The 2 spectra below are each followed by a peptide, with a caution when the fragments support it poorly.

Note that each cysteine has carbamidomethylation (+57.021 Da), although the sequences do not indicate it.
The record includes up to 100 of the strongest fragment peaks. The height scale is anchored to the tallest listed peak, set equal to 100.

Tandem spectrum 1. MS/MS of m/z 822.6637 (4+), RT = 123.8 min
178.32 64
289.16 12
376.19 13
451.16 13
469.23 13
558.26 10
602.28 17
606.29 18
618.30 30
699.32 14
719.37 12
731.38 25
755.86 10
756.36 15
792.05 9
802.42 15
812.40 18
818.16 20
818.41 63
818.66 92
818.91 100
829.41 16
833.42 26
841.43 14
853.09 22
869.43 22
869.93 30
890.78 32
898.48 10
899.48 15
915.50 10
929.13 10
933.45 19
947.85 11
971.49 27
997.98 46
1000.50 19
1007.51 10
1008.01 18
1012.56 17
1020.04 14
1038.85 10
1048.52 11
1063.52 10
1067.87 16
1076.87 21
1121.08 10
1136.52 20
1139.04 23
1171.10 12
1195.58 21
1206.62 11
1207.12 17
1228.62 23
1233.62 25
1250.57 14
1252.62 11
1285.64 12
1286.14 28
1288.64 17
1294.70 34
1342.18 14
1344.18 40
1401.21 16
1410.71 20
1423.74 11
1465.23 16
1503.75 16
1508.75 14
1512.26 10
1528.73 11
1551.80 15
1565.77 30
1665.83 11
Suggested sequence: AGHWHLNDTSNFLLNQENPALIALNQSNR (confidence 0.50); or AGHWHLNDTSNFLINQENPALIALNQSNR (confidence 0.50)
Observed mass: 3286.626 Da
Assignments, taking the likeliest candidate:
p-NH3++++ 2nd isotope 818.91
p-NH3++++ isotope 818.66
p-NH3++++ 818.41
c17++ 997.98
c24++ 1344.18
z12+ 1294.70
b24+++ 890.78
c15++ isotope 869.93
c28++ 1565.77
y5+ 618.30
z23++ isotope 1286.14
b26+++ 971.49
c7+ 833.42
y6+ 731.38
z22++ 1228.62
c20++ 1139.04
c15++ 869.43
b23+++ 853.09
c21++ 1195.58
p-H2O++++ 818.16
z25++ 1410.71
c10+ 1136.52
b27+++ 1000.50
c16++ 933.45
c5+ 606.29
c14++ 812.40
z5+ 602.28
z9+ 1012.56
c26++ 1465.23
c25++ 1401.21
b22+++ 829.41
z26++ 1503.75
z8+ 899.48
z14+ 1551.80
y7+ 802.42
c13++ isotope 756.36
c27++ 1508.75
z24++ 1342.18
y15++ 841.43
z18++ 1020.04
c11+ 1250.57
c12++ 699.32
y3+ 376.19
c4+ 469.23
y2+ 289.16
c6+ 719.37
z21++ 1171.10
z23++ 1285.64
z27+++ 1048.52
z15+ 1665.83
z13+ 1423.74
c13++ 755.86
y8-NH3+ 898.48
y8+ 915.50

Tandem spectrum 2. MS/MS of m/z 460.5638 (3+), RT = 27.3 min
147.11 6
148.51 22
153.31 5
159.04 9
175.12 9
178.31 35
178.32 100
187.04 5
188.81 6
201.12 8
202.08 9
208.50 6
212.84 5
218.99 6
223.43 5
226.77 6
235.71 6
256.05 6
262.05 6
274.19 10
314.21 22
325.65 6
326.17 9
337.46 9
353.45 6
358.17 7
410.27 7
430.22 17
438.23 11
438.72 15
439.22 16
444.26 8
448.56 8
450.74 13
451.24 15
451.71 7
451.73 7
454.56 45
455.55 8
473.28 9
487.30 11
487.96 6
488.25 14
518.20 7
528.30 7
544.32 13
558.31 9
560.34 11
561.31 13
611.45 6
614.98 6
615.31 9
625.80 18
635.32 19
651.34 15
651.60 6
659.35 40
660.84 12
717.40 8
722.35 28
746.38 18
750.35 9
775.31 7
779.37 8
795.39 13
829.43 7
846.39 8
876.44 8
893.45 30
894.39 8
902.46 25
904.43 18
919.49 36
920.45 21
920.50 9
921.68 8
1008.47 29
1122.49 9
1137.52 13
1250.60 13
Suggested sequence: LKNNDGSFDELK (confidence 0.75); or LKNNDGSFDEIK (confidence 0.25)
Observed mass: 1378.670 Da
Assignments, taking the likeliest candidate:
p-H2O+++ 454.56
c6+ 659.35
c8+ 893.45
c9+ 1008.47
z6+ 722.35
z5+ 635.32
c7+ 746.38
y5+ 651.34
z4+ 488.25
c11+ 1250.60
y7+ 795.39
c10+ 1137.52
c4+ 487.30
y5++ 326.17
z10+ 1122.49
z7+ 779.37
z8+ 894.39
y1+ 147.11

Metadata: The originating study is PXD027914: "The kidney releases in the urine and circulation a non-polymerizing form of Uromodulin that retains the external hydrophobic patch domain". Experimental condition: organism: Homo sapiens; method: Orbitrap Fusion Lumos, trypsin digest, EThcD. The digestion used trypsin. Fragmentation | EThcD.